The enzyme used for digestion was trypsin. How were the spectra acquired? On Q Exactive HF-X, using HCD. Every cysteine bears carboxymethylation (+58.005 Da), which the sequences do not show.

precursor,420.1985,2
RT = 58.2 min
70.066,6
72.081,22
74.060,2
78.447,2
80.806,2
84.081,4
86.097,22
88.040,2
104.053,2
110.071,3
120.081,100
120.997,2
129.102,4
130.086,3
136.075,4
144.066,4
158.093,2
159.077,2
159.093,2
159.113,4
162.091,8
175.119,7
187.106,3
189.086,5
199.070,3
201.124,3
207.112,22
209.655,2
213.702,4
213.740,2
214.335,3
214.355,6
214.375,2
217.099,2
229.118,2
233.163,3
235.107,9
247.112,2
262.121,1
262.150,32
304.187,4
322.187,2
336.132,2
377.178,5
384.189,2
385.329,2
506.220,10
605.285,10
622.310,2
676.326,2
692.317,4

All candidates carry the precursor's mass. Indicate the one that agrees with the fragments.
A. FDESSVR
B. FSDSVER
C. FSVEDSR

Pick C, FSVEDSR. In terms of matched b and y ions, the counts are 2 for A, 4 for B and 7 for C.

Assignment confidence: almost certain
Annotated peaks: y1 = 175.119, y2 = 262.150, y3 = 377.178, y4 = 506.220, y5 = 605.285, y6 = 692.317, b2 = 235.107, y1-17 = 158.093, b2-18 = 217.099, a2 = 207.112, int(SV-28) = 159.113, int(SV) = 187.106, int(VE-28) = 201.124, int(VE) = 229.118, immonium V = 72.081, immonium D = 88.040, immonium F = 120.081